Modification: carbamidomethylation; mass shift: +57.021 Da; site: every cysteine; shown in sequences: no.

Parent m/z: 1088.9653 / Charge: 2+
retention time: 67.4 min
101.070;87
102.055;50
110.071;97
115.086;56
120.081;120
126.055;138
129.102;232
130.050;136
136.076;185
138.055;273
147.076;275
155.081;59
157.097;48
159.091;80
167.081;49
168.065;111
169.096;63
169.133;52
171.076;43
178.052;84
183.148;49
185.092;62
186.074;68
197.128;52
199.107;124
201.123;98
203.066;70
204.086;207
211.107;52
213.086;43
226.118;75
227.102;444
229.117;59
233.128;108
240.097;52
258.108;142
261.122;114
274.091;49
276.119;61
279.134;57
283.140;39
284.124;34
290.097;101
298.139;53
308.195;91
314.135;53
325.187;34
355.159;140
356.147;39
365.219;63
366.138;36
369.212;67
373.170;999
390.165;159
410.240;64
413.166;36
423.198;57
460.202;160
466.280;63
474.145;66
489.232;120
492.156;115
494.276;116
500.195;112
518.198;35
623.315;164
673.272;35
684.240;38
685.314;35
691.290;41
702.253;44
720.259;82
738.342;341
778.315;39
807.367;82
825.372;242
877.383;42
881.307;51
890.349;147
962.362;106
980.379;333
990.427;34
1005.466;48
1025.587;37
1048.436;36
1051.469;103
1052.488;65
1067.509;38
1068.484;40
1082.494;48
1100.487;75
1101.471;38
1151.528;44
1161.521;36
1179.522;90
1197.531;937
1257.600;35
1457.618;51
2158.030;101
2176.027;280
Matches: {"EVSDSSDPYPPLWEDSPEQ": "99%"}
Mods: none | Molecular formula: C95H133N21O38 | Mass error: +1.8 ppm | Explained intensity: 59% | Bonds covered: 9 of 18 | Observed mass: 2175.916 Da | Residues whose order the peaks leave open: E1-V2, S3-D7, P8-Y9, P11-L12, W13-D15
Matched peaks: [(101.070, "imm(Q)"), (102.055, "a1+"), (130.050, "y1-NH3+"), (136.076, "imm(Y)"), (147.076, "y1+"), (157.097, "int SP-CO"), (159.091, "imm(W)"), (167.081, "int SP-H2O"), (185.092, "int SP"), (199.107, "int PE-CO"), (201.123, "a2+"), (203.066, "int SD"), (211.107, "b2-H2O+"), (213.086, "int DP"), (227.102, "int PE"), (229.117, "b2+"), (233.128, "int PY-CO"), (258.108, "y2-H2O+"), (261.122, "int PY"), (276.119, "y2+"), (290.097, "int SDS"), (298.139, "b3-H2O+"), (308.195, "int PPL"), (314.135, "int SPE"), (355.159, "y3-H2O+"), (356.147, "y3-NH3+"), (373.170, "y3+"), (413.166, "b4-H2O+"), (460.202, "y4+"), (494.276, "int PPLW"), (500.195, "b5-H2O+"), (623.315, "int PPLWE"), (702.253, "b7-H2O+"), (720.259, "b7+"), (738.342, "int PPLWED"), (890.349, "y7+"), (962.362, "b9-H2O+"), (980.379, "b9+"), (1100.487, "y9+"), (1179.522, "y10-H2O+"), (1197.531, "y10+")]

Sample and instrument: The sample under study is from Mus musculus. These are peptides measured without any protease digest. Mass spectrometer used: Q Exactive.